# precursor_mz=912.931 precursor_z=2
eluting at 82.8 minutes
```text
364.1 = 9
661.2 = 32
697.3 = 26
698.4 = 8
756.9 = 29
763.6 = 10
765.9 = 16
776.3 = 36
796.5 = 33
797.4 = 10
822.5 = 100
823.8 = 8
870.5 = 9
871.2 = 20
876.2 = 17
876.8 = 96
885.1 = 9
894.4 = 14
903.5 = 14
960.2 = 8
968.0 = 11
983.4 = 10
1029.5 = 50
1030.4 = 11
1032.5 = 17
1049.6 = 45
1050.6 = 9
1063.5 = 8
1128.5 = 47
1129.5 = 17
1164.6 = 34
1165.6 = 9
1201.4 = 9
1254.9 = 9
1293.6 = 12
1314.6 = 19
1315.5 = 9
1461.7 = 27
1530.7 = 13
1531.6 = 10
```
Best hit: EYAPAEDPGVVSVSEIY
Match confidence: 0.99
Elemental formula: C82H121N17O30
Theoretical neutral mass: 1823.8465 Da
Backbone bonds with an ion: 8 of 16
Organism: Escherichia coli
Fragment ions: 1029.5 is b10 | 1128.5 is b11 | 1049.6 is y10 | 776.3 is b7 | 1164.6 is y11 | 796.5 is y7 | 661.2 is b6 | 1461.7 is y14 | 697.3 is y6 | 1314.6 is b13 | 1129.5 is b11 iso1 | 1530.7 is b15 | 1293.6 is y12 | 1030.4 is b10 iso1 | 797.4 is y7 iso1 | 1531.6 is b15 iso1 | 1165.6 is y11 iso1 | 1050.6 is y10 iso1 | 1315.5 is b13 iso1 | 364.1 is b3 | 698.4 is y6 iso1

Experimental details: Sampled organism(s): Escherichia coli. Recorded for this sample: method: C18 nanoLC, Orbitrap Fusion Lumos, positive mode, DDA CID. Protease used: trypsin. The fragmentation method was CID. Fragments were measured at unit resolution, so match them within 0.5 m/z.